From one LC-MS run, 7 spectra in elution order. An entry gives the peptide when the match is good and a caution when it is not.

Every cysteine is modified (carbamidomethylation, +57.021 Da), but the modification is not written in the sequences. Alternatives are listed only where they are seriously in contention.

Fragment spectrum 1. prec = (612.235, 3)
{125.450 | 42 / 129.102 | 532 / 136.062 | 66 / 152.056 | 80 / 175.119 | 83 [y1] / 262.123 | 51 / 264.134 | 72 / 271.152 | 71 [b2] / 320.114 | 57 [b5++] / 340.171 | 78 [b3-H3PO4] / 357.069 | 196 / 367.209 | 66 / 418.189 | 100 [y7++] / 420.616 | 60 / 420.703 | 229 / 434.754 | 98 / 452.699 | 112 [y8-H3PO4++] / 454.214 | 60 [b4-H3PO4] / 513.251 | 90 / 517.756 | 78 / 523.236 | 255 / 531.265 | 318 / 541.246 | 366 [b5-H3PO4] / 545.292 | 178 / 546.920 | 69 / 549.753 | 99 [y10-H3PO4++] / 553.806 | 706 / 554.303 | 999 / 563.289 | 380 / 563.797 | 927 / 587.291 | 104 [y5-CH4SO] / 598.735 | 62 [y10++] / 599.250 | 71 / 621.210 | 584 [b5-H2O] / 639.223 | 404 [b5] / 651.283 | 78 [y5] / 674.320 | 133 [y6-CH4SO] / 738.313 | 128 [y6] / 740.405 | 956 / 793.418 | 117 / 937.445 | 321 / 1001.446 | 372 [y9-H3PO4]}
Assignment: RNS(ph)NSPPS(ph)PSSM(ox)NQR, probable, 95%
Molecular formula: C64H109N25O32P2S; Share of listed intensity explained: 29%; Protein match: Interferon regulatory factor 2-binding protein 2 (IRF2BP2, Q7Z5L9)

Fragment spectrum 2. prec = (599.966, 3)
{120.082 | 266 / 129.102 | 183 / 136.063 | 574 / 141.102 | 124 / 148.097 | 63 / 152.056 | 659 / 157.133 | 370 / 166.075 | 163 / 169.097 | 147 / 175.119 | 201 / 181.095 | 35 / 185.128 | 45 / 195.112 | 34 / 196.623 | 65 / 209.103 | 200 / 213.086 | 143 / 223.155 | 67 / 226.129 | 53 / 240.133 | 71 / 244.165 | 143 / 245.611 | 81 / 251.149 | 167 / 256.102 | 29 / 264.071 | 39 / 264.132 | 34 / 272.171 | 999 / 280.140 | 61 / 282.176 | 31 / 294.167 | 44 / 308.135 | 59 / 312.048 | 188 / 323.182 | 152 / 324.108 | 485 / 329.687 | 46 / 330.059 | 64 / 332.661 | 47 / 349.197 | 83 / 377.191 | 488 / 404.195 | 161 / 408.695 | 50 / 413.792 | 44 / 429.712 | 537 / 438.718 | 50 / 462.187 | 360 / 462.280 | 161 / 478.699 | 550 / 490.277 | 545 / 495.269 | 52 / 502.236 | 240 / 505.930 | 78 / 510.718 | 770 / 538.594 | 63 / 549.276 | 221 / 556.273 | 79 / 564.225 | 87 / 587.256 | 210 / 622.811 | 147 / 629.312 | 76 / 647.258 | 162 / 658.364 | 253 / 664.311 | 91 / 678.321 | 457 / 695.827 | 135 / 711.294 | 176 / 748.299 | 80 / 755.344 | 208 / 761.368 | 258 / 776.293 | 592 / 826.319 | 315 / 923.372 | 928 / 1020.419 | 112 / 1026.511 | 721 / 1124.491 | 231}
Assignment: no confident match

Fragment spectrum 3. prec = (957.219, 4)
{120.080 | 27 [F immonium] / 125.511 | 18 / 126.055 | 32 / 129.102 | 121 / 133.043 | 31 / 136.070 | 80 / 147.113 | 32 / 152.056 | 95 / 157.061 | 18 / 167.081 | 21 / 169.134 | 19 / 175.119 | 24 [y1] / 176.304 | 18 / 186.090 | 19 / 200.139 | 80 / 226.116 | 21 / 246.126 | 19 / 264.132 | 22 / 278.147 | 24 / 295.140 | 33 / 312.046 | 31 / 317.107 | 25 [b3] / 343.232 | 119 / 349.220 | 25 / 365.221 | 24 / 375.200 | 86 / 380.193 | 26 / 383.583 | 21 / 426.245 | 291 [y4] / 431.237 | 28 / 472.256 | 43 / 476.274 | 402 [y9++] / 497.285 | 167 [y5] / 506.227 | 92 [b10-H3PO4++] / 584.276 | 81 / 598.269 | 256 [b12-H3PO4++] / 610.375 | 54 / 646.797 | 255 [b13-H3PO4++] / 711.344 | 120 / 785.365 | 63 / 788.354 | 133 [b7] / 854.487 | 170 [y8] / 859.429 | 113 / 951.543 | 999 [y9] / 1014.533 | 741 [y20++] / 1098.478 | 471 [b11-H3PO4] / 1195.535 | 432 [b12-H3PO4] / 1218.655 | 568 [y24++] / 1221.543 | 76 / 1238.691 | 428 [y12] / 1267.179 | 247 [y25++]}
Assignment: SDNSDIRPS(ph)GSPPPPTLPASPSNHVSSLPPFIAPPGR, uncertain, 45%; SDNSDIRPSGS(ph)PPPPTLPASPSNHVSSLPPFIAPPGR, outside chance, 35%; SDNS(ph)DIRPSGSPPPPTLPASPSNHVSSLPPFIAPPGR, outside chance, 5%
Protein match: Histone-lysine N-methyltransferase 2C (KMT2C, Q8NEZ4)

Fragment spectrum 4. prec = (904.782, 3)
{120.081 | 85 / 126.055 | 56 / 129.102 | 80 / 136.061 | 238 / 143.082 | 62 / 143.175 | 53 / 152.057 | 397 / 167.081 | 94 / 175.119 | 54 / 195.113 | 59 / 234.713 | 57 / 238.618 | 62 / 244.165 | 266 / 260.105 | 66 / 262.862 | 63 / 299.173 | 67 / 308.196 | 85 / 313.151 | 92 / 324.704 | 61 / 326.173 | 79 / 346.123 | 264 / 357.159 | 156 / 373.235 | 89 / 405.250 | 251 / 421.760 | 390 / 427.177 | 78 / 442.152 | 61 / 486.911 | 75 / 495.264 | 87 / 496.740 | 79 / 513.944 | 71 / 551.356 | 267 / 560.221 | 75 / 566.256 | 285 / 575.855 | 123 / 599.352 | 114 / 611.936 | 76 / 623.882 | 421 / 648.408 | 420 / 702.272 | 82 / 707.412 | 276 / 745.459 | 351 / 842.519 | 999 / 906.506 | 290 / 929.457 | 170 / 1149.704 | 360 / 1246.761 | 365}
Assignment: unidentified

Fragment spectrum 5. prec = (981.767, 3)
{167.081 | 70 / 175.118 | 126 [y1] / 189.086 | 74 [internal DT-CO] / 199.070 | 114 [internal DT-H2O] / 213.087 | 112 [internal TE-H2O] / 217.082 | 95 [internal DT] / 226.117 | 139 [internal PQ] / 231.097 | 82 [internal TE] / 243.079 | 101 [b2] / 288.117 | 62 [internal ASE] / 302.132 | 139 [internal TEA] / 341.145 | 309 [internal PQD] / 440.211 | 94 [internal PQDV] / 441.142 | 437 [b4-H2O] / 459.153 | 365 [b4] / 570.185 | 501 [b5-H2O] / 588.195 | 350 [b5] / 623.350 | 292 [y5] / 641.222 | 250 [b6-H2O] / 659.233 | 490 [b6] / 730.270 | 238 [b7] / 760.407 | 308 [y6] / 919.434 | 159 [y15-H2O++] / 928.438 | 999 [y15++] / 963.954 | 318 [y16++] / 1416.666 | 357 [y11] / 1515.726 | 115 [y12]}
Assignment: (pyro)-QMDTEAAASEAPQDVTY(ph)AQLHSFTLR, probable, 90%
Molecular formula: C123H188N33O47PS; Share of listed intensity explained: 99%; Protein match: Leukocyte immunoglobulin-like receptor subfamily B member 4 (LILRB4, Q8NHJ6)

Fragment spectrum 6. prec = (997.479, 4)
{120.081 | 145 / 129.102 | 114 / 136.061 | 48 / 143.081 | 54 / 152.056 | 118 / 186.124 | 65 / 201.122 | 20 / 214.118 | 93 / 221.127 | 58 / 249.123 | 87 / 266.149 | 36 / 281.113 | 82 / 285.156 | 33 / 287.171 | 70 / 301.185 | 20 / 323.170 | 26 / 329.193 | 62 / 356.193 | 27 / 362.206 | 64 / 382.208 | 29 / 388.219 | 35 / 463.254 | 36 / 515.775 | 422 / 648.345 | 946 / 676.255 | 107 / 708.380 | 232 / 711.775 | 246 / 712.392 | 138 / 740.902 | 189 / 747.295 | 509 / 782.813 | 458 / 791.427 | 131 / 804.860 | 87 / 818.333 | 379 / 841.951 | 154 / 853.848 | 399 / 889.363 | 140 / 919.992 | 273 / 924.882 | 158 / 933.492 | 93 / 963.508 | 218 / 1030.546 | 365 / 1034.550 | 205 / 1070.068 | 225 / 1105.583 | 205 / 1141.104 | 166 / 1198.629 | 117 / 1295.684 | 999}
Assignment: no reliable match

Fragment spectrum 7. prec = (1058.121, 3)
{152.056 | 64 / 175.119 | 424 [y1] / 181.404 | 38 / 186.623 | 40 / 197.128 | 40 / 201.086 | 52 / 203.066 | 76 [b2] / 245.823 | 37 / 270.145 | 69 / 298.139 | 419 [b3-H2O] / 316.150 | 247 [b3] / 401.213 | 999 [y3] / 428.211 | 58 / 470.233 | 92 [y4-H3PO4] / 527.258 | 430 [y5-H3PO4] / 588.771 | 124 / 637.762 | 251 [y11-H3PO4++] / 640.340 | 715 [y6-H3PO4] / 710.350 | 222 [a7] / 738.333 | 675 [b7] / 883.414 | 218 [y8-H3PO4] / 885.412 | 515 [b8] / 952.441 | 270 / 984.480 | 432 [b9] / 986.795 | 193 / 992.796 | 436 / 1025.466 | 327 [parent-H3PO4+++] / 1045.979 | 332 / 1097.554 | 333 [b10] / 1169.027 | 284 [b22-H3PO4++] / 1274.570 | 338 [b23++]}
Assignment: DSLLDGHFVLATLSDTDS(ph)HSQDLGS(ph)PER, uncertain, 50%; DSLLDGHFVLATLSDTDSHS(ph)QDLGS(ph)PER, outside chance, 35%
Protein match: Cell cycle checkpoint control protein RAD9A (RAD9A, Q99638)

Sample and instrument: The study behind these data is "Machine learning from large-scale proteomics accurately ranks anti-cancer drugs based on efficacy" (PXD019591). In terms of species, the sample is from Homo sapiens. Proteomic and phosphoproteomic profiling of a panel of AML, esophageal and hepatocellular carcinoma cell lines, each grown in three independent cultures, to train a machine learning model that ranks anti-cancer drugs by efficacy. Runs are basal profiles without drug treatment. Experimental condition: material: cancer cell line. Proteolysis: trypsin. MS used: Q Exactive Plus.